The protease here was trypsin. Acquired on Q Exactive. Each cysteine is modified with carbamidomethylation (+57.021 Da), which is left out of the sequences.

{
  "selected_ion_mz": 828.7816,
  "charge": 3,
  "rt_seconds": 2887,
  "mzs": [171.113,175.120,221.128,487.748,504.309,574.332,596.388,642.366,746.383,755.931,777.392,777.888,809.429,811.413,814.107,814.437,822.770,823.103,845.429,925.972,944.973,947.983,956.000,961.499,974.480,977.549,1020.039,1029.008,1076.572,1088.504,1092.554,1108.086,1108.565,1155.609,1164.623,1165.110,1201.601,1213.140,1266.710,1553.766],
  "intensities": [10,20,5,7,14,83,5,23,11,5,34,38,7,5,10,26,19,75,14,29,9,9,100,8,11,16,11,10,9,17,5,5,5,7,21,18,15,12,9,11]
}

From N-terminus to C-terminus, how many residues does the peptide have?
24 residues long.

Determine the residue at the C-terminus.
Residue: arginine (R).

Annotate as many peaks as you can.
y1 +R 175.120 | y6 574.332 | y8 +GD 746.383 | y10 +PM 974.480 | y10++ 487.748 | y12 +GG 1088.504 | y13 +I 1201.601 | y19++ 944.973 | y22++ +LVN 1108.086 | y23++ +L 1164.623 | b5 596.388 | b9++ 504.309 | b11++ +FE 642.366 | b14++ +IGG 755.931 | b18++ 956.000 | b20++ +AG 1020.039 | b21++ +L 1076.572 | b23++ +TG 1155.609 | b11-NH3 1266.710 | precursor-H2O+++ 822.770 | precursor-NH3+++ 823.103 | IG internal 171.113

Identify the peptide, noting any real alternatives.
* RLLVNPTGRFEIGGPMGDAGLTGR 90%